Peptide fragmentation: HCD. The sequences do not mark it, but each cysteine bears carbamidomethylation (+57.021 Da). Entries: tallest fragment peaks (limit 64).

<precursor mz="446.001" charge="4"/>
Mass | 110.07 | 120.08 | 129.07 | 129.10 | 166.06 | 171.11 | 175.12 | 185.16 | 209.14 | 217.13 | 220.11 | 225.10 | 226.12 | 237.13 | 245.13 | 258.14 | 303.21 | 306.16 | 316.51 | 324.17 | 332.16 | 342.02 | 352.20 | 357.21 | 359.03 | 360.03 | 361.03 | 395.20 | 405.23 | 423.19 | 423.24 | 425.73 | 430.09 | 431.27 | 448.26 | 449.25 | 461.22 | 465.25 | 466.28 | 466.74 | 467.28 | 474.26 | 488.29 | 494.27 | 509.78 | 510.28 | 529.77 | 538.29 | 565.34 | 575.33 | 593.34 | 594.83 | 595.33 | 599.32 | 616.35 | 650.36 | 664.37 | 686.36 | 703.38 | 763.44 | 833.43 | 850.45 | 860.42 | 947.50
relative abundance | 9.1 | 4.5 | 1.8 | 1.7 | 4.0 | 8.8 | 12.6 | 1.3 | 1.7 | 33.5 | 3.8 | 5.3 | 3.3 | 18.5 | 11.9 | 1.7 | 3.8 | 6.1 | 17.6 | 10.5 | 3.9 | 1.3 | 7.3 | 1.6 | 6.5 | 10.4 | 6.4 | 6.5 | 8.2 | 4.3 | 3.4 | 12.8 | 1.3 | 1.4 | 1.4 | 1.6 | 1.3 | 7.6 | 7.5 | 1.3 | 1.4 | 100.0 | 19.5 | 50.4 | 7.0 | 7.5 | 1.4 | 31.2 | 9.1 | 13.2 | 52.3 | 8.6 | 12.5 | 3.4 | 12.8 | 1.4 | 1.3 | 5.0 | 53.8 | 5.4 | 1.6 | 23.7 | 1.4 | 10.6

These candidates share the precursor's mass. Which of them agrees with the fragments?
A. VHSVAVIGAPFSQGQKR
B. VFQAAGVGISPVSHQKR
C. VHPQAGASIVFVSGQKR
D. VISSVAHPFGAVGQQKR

A = VHSVAVIGAPFSQGQKR.

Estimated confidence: very high, 99%
Annotation: {"110.07": "imm H", "120.08": "imm F", "129.07": "int. GA", "171.11": "int. VA", "175.12": "y(1)", "209.14": "a(2)", "217.13": "int. PF-CO", "225.10": "int. HS", "226.12": "int. GAP", "237.13": "b(2)", "245.13": "int. PF", "258.14": "int. SVA", "303.21": "y(2)", "306.16": "b(3)-H2O", "316.51": "y(8)+++", "324.17": "b(3)", "332.16": "int. PFS", "352.20": "y(6)++", "357.21": "int. SVAV", "395.20": "int. HSVA", "405.23": "b(4)-H2O", "423.24": "b(4)", "425.73": "y(7)++", "431.27": "y(3)", "465.25": "y(8)-H2O++", "466.28": "a(5)", "474.26": "y(8)++", "488.29": "y(4)", "494.27": "b(5)", "509.78": "y(9)++", "510.28": "y(9)++ isotope", "529.77": "y(10)-NH3++", "538.29": "y(10)++", "565.34": "a(6)", "575.33": "b(6)-H2O", "593.34": "b(6)", "594.83": "y(11)++", "595.33": "y(11)++ isotope", "599.32": "y(5)-NH3", "616.35": "y(5)", "686.36": "y(6)-NH3", "703.38": "y(6)", "763.44": "b(8)", "833.43": "y(7)-NH3", "850.45": "y(7)", "947.50": "y(8)"}